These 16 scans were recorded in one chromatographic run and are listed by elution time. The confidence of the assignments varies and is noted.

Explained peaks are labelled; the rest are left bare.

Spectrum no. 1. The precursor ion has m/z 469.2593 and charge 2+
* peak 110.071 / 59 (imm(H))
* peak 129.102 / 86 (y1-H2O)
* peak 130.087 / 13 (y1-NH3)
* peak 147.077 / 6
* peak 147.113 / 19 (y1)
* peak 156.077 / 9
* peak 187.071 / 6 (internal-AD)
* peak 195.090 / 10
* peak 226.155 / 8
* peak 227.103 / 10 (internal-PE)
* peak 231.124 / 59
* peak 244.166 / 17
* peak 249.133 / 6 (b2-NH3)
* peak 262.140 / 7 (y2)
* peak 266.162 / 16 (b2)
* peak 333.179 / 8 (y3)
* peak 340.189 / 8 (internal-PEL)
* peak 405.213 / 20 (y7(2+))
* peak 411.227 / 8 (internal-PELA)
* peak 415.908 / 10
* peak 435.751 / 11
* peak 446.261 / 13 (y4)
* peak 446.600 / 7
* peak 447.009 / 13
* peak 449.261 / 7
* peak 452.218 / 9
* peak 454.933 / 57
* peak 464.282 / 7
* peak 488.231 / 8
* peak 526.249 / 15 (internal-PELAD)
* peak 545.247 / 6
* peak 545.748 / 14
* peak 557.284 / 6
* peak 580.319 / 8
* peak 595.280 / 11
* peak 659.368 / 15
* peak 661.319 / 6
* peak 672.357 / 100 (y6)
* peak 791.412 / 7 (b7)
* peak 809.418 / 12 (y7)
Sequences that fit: {"KHPELADK": 0.99}
Explained intensity: 58%; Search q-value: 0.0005; Neutral mass: 936.504 Da; Order taken from the database: P3-E4

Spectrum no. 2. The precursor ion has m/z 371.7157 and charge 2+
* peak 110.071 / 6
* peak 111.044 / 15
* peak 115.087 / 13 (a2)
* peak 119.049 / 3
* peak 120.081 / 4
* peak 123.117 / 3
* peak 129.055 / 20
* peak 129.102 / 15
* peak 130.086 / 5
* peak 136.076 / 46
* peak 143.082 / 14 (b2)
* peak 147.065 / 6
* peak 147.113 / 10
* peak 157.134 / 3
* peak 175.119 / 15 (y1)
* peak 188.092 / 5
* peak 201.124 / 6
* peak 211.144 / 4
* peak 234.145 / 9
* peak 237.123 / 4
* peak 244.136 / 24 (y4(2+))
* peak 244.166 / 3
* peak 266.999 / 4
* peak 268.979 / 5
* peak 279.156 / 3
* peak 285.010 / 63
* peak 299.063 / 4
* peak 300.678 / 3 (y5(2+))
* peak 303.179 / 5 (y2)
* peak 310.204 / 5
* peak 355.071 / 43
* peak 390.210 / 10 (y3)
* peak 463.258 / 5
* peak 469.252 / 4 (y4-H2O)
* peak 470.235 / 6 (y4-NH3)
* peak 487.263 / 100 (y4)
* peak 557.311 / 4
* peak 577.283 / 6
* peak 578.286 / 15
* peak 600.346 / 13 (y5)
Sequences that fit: {"AALPSQR": 0.99}
Explained intensity: 39%; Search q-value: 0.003; Neutral mass: 741.417 Da; Order taken from the database: none

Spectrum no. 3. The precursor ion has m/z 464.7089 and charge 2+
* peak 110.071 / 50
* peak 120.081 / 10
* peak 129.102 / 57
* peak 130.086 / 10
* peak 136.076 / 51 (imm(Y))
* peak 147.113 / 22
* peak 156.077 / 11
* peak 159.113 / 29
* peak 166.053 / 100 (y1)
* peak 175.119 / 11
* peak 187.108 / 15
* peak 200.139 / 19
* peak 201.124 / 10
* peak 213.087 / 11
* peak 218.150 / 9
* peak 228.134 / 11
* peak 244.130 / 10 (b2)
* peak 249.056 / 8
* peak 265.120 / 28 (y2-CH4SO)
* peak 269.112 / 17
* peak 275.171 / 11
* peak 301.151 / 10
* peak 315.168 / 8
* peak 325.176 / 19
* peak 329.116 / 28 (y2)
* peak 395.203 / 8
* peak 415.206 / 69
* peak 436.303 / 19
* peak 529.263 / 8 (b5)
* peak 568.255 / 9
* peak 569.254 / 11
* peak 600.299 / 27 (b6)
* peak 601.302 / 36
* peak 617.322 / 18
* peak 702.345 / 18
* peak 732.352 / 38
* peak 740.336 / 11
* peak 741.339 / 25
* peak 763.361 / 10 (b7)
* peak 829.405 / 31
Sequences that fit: {"KDVDAAYM[Oxidation]": 0.99}
Explained intensity: 29%; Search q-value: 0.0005; Neutral mass: 927.403 Da; Order taken from the database: K1-D2, V3-A5

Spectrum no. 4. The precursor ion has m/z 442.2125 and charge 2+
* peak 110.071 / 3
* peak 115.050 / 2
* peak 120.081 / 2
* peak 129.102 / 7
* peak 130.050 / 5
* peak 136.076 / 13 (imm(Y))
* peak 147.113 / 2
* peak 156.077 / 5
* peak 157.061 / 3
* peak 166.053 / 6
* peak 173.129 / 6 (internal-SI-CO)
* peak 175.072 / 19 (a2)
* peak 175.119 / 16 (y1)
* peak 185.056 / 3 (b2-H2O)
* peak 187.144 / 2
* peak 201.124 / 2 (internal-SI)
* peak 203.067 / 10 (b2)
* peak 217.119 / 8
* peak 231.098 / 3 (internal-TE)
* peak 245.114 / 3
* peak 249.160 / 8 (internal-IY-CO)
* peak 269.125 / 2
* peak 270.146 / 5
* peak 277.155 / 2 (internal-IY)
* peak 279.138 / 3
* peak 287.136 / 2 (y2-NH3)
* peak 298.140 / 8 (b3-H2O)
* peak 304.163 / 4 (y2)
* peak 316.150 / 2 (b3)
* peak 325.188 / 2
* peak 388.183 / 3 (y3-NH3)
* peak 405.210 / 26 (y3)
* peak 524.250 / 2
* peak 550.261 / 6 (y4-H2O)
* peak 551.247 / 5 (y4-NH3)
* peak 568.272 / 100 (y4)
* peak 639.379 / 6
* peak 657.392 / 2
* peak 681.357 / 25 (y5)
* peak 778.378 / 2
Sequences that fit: {"DSIYTER": 0.99}
Explained intensity: 79%; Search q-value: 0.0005; Neutral mass: 882.410 Da; Order taken from the database: D1-S2

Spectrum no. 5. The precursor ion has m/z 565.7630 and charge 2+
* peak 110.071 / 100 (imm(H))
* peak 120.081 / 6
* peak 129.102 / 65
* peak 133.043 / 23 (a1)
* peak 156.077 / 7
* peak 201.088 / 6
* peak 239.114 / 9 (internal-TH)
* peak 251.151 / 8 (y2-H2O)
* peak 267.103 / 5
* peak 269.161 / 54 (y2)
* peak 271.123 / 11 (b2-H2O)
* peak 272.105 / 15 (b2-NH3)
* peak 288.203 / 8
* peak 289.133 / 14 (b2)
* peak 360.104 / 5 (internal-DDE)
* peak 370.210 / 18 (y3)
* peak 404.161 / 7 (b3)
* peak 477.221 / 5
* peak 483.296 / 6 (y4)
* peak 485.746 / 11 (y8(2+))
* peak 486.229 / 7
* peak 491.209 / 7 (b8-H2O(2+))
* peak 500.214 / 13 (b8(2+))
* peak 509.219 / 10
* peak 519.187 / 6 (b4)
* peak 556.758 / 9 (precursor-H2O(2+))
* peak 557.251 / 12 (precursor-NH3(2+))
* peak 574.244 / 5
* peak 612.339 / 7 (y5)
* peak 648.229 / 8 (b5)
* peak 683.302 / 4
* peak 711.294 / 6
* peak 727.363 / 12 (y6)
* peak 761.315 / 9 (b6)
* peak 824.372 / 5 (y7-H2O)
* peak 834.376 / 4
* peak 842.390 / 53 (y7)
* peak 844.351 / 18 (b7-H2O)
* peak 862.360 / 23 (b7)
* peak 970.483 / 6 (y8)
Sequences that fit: {"C[Carbamidomethyl]KDDELTHL": 0.99}
Explained intensity: 77%; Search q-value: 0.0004; Neutral mass: 1129.511 Da; Order taken from the database: none

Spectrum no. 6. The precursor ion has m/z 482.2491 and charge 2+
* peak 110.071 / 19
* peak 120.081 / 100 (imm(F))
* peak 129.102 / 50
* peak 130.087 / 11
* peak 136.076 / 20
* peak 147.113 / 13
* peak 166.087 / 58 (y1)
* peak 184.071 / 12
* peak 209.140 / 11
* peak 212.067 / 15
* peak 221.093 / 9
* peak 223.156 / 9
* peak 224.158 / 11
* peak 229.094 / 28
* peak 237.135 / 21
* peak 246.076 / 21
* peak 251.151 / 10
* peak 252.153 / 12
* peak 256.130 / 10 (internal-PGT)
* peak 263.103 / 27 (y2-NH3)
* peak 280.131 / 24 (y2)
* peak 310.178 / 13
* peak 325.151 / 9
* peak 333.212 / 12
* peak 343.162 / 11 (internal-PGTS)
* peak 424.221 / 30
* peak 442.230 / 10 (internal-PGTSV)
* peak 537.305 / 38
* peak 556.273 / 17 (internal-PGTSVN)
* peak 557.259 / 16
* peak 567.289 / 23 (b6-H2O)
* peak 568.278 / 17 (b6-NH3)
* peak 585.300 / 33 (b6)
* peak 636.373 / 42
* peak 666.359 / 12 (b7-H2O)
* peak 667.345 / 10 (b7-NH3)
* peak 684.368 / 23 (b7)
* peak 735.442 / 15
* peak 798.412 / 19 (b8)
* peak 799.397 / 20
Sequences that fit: {"KNPGTSVNF": 0.70}
Neutral mass: 962.484 Da

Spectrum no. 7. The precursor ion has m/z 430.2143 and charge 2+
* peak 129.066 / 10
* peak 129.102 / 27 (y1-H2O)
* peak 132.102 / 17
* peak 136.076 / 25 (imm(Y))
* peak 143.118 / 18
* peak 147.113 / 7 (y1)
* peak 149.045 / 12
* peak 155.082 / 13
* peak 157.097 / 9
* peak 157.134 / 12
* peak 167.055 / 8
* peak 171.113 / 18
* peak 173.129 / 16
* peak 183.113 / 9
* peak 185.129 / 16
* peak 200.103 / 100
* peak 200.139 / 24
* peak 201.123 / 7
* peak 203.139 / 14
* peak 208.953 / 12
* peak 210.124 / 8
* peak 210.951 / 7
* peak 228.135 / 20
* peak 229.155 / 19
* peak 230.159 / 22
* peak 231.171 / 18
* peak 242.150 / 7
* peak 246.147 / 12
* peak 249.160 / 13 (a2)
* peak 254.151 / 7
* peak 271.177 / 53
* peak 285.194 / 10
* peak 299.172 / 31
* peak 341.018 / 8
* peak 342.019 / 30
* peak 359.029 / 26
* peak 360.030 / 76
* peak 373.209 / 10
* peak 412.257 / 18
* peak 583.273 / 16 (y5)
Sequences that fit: {"YIFSSDK": 0.40}
Neutral mass: 858.414 Da

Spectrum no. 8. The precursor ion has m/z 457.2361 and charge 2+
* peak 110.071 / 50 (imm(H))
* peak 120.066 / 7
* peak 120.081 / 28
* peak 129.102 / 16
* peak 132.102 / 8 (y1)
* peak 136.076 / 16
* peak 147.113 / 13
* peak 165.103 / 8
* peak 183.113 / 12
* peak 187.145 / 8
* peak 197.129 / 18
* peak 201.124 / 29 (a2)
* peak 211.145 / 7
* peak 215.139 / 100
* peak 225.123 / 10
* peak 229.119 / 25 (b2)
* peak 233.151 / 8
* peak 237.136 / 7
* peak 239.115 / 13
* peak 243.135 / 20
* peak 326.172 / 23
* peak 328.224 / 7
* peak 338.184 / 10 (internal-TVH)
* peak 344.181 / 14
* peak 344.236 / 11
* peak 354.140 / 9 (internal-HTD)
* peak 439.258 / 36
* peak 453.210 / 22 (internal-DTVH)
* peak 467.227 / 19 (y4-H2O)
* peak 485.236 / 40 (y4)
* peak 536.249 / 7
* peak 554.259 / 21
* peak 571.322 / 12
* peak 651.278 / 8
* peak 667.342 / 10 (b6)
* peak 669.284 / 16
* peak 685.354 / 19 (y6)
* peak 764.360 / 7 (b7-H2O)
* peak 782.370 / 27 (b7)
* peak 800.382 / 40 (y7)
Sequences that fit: {"IDTVHTDL": 0.98}
Explained intensity: 41%; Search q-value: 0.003; Neutral mass: 912.458 Da; Order taken from the database: T3-V4, H5-T6

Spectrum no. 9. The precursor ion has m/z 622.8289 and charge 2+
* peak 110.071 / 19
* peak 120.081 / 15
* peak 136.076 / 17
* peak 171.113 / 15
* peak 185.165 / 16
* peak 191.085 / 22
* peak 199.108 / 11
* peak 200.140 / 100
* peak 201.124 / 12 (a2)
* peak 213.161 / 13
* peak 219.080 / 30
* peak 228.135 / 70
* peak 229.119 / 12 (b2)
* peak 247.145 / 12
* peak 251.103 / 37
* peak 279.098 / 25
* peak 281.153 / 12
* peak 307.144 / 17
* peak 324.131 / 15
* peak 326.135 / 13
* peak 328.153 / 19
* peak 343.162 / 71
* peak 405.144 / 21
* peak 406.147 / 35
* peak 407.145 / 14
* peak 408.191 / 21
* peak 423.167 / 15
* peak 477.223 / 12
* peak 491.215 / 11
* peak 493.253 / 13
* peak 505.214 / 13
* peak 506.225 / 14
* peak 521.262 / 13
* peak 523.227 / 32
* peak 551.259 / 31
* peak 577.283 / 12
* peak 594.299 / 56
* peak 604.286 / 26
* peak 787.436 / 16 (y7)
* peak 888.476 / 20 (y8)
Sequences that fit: {"IDQTGDLVEVR": 0.75}
Neutral mass: 1243.643 Da

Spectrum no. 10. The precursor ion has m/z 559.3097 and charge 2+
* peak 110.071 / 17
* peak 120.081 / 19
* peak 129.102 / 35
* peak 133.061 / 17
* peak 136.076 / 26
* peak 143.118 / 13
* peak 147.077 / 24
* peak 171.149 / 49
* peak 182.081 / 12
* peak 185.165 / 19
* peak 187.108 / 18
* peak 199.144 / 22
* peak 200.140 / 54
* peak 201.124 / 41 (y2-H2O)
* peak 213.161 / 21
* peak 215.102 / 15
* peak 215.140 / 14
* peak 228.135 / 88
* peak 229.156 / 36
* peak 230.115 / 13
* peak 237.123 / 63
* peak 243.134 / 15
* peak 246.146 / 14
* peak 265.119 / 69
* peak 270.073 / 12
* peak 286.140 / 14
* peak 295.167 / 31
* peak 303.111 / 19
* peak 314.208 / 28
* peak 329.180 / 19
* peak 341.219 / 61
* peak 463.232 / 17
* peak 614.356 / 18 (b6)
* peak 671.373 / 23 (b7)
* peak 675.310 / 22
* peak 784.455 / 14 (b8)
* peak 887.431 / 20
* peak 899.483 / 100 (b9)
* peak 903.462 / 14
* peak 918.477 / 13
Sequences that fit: {"KVASEVGLDIS": 0.80}
Neutral mass: 1116.605 Da

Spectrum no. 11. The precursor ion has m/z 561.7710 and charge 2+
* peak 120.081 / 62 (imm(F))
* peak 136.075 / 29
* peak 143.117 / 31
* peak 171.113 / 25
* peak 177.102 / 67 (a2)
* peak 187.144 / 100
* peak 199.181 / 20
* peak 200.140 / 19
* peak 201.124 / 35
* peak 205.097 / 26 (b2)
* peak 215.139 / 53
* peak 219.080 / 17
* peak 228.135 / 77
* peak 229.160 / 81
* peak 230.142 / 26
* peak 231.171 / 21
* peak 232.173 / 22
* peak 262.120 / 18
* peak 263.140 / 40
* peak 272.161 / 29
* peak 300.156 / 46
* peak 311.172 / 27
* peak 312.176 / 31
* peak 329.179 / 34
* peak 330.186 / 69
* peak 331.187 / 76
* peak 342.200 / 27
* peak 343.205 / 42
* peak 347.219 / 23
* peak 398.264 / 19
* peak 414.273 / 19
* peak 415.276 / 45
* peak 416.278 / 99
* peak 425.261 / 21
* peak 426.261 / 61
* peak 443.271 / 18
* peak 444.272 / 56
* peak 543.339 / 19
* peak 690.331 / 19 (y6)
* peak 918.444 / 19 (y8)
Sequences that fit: {"GFDIDEADLK": 0.25}
Neutral mass: 1121.527 Da

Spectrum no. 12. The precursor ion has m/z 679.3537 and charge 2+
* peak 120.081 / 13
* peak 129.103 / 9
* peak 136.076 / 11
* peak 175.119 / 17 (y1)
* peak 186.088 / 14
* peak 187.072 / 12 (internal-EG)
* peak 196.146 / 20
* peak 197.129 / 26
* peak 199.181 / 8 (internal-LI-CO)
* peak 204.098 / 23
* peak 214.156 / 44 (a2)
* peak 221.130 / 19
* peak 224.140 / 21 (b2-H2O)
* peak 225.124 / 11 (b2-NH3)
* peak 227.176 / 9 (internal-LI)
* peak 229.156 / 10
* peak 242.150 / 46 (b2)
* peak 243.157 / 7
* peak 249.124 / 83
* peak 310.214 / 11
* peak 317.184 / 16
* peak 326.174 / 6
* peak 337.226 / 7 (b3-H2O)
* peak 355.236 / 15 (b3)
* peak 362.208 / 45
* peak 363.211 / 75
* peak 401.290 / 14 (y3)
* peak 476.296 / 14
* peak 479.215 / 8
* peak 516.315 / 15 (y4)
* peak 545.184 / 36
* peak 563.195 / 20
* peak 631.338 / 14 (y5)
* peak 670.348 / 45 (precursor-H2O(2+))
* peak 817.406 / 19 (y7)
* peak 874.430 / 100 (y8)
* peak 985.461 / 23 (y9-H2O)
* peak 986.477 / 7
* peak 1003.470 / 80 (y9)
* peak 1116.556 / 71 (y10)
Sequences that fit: {"QLIEGGEDDLLR": 0.99}
Explained intensity: 55%; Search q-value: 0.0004; Neutral mass: 1356.693 Da; Order taken from the database: Q1-L2, G6-E7

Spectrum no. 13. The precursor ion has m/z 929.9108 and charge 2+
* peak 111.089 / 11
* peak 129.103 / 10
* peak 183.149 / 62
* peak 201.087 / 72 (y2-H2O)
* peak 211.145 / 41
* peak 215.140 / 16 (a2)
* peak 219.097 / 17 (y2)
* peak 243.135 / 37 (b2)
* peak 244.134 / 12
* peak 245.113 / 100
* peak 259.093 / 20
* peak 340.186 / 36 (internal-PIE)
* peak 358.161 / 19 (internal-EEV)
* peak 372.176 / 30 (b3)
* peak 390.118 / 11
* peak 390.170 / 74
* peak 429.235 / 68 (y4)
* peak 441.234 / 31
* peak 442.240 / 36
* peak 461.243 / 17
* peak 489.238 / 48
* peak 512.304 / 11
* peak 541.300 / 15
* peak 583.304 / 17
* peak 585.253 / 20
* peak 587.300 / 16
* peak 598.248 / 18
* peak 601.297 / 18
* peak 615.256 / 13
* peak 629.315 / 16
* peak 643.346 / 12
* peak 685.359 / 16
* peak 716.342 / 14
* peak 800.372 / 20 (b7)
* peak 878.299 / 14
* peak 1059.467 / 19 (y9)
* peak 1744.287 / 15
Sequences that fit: {"IEEVEEAEEEDQPIEA": 0.85}
Explained intensity: 33%; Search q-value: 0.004; Neutral mass: 1857.807 Da; Order taken from the database: I1-E2, V4-A7, E8-Q12, P13-I14, E15-A16

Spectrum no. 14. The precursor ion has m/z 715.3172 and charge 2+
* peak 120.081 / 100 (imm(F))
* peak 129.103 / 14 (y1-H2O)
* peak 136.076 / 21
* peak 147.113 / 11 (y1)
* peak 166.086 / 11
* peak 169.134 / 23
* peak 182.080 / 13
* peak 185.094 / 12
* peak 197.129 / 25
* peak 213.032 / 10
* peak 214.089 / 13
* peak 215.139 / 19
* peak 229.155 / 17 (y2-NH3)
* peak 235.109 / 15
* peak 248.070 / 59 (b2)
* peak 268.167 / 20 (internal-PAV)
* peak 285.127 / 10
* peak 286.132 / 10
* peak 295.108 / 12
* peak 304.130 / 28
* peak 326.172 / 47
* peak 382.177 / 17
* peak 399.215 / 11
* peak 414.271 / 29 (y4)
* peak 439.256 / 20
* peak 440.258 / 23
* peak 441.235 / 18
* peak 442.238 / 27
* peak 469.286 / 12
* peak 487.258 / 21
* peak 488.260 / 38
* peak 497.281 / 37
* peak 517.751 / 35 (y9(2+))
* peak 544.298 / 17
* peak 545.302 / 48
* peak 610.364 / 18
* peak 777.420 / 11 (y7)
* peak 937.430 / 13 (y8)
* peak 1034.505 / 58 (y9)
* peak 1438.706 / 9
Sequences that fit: {"SC[Carbamidomethyl]FPC[Carbamidomethyl]FDTPAVK at M+1": 0.90}
Explained intensity: 39%; Neutral mass: 1428.620 Da (M+1 peak); Order taken from the database: S1-C2, F6-T8, P9-V11

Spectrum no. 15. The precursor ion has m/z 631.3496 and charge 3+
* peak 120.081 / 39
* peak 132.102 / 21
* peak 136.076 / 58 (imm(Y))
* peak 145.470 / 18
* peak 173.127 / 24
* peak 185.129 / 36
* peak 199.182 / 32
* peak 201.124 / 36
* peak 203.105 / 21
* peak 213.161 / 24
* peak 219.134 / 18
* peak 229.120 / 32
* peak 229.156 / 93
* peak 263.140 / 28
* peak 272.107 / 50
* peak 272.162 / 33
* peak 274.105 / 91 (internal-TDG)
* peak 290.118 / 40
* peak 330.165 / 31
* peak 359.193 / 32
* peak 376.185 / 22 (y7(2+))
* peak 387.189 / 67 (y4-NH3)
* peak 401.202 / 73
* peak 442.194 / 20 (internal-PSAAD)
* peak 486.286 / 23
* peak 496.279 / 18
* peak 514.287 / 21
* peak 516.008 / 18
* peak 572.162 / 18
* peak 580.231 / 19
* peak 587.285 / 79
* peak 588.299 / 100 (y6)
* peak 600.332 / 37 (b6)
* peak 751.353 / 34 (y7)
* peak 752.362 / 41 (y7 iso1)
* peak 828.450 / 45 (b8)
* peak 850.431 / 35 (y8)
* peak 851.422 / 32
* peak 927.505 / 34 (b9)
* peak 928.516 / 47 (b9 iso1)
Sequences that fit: {"KVTDGVLDVIVYPSAADK at M+2": 0.90}
Explained intensity: 41%; Neutral mass: 1891.027 Da (M+2 peak); Order taken from the database: K1-V6, L7-D8, P13-K18

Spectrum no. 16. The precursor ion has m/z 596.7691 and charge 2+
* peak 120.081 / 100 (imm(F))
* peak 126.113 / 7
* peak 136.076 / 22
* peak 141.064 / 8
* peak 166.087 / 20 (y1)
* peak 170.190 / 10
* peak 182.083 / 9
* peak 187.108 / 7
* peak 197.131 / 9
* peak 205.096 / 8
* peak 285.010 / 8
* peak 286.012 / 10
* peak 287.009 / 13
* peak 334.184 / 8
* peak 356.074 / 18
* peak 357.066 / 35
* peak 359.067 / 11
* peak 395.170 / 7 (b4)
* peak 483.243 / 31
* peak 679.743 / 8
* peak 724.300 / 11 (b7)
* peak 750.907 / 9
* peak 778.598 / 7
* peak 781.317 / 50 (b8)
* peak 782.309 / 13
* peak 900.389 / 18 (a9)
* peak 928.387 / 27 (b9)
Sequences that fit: {"ADHADDVGFVF": 0.99}
Explained intensity: 48%; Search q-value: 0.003; Neutral mass: 1191.524 Da; Order taken from the database: A1-A4, D5-V7

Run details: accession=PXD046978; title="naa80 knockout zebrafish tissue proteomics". Sample organism: Danio rerio. Zebrafish carrying CRISPR knockout alleles of naa80, the actin N-terminal acetyltransferase, were used to test whether Naa80 acetylates actins in vivo. Skeletal muscle, heart and gut from wild-type, heterozygous and homozygous (two allele) adult fish were analysed by shotgun proteomics to read actin N-terminal acetylation status. Tissue lysis in NP-40 buffer, reduction/alkylation, protein aggregation capture on magnetic beads, trypsin/LysC digestion, C18 desalting; nanoLC 50 cm C18, 195 min gradient, Orbitrap Exploris 480 DDA Top15 HCD. Conditions of this sample: material: gut; genotype: wild type. Enzymatic digestion was performed using trypsin. The instrument was Orbitrap Exploris 480, and the fragmentation method was HCD.